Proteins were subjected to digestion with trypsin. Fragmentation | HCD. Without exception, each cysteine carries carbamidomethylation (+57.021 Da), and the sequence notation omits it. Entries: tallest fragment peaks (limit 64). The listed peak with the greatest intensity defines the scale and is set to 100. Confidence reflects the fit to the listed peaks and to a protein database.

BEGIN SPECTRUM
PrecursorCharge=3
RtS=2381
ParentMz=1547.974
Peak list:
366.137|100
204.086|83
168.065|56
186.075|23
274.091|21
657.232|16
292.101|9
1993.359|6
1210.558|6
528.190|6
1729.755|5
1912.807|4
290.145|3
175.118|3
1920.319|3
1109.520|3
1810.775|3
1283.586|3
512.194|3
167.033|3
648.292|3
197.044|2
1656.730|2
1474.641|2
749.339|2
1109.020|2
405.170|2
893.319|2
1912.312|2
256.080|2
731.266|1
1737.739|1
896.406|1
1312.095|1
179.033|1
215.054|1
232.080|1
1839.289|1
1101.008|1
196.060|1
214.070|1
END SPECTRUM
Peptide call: SLGSGGSVSQLFSN(+2424.87)FTGSVDDR, probable
Modified residues: an N-glycan of composition HexNAc5Hex6Fuc1NeuAc1 on N14 | Chemical formula: C186H297N33O103 | Monoisotopic mass: 4640.9017 Da | Bond coverage: 6 of 21 | Observed mass: 4640.900 Da
Labelled peaks:
- 175.118: y(1)
- 290.145: y(2)
- 405.170: y(3)
- 648.292: y(6)
- 749.339: y(7)
- 896.406: y(8)
- 168.065: ox HexNAc-2H2O
- 186.075: ox HexNAc-H2O
- 204.086: ox HexNAc
- 274.091: ox NeuAc-H2O
- 292.101: ox NeuAc
- 366.137: ox HexHexNAc
- 512.194: ox HexHexNAcFuc
- 528.190: ox Hex2HexNAc
- 657.232: ox HexHexNAcNeuAc
- 1109.020: Y0++
- 1210.558: Y1++
- 1283.586: Y1+Fuc++
- 1312.095: Y2++
- 1109.520: Y0++ isotope